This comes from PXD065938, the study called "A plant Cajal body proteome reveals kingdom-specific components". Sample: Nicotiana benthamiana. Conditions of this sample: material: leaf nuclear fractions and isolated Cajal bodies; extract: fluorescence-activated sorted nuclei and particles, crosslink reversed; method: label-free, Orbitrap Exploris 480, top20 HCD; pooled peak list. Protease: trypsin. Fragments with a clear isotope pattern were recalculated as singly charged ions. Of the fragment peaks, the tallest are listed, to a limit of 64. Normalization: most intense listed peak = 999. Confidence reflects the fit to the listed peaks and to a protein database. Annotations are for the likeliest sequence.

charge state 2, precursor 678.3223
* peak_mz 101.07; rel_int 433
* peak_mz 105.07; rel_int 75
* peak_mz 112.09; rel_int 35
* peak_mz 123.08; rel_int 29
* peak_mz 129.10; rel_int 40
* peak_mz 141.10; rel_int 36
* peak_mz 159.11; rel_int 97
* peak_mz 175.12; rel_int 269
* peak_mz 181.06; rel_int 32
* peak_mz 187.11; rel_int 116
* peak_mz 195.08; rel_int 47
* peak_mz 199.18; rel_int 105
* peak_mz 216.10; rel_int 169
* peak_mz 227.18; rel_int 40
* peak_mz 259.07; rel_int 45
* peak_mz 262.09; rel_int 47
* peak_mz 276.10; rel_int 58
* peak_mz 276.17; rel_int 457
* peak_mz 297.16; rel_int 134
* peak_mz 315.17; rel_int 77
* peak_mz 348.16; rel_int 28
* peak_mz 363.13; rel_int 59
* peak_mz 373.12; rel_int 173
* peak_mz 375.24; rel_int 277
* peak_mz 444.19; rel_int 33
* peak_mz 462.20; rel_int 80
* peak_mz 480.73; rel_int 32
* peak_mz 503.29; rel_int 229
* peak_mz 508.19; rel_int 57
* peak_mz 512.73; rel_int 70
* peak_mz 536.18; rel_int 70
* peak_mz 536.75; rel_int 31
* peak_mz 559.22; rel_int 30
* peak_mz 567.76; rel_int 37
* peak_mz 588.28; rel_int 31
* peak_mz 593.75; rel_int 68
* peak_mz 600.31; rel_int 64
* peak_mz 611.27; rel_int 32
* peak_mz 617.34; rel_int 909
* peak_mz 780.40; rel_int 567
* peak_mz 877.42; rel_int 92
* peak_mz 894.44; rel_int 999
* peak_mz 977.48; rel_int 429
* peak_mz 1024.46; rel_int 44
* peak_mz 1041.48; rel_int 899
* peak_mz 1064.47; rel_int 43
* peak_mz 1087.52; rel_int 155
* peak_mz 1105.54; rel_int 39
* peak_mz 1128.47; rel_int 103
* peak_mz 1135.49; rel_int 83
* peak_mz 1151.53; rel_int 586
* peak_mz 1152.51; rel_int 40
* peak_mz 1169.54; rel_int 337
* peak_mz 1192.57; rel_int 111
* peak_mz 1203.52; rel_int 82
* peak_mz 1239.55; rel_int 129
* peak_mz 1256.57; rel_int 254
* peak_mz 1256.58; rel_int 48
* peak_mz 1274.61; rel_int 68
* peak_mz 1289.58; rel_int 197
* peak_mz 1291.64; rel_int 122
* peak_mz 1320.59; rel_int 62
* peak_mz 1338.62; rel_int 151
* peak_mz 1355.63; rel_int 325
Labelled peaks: {"y1": 175.12, "y2": 276.17, "y3": 375.24, "y4": 503.29, "y5": 617.34, "y6": 780.40, "y7": 894.44, "y8": 1041.48, "y9": 1169.54, "y10": 1256.57, "b2": 187.11, "b3": 315.17, "b4": 462.20, "y5-NH3": 600.31, "y7-NH3": 877.42, "y8-CH4SO": 977.48, "y8-NH3": 1024.46, "y8-NH3^2": 512.73, "y9-CH4SO": 1105.54, "y9-H2O": 1151.53, "y9-NH3": 1152.51, "y10-CH4SO": 1192.57, "y10-NH3": 1239.55, "b3-H2O": 297.16, "b4-H2O": 444.19, "b5-NH3": 559.22, "a2": 159.11, "prec": 1355.63, "int SQ": 216.10, "int M(ox)N": 262.09, "int QM(ox)": 276.10, "int SQM(ox)": 363.13, "immonium Q": 101.07, "immonium R-NH3": 112.09}
Possible sequences: {"VSQM(ox)NYNQVTR": 0.99}
Modified residues: oxidation on M4
Precursor error: +0.1 ppm
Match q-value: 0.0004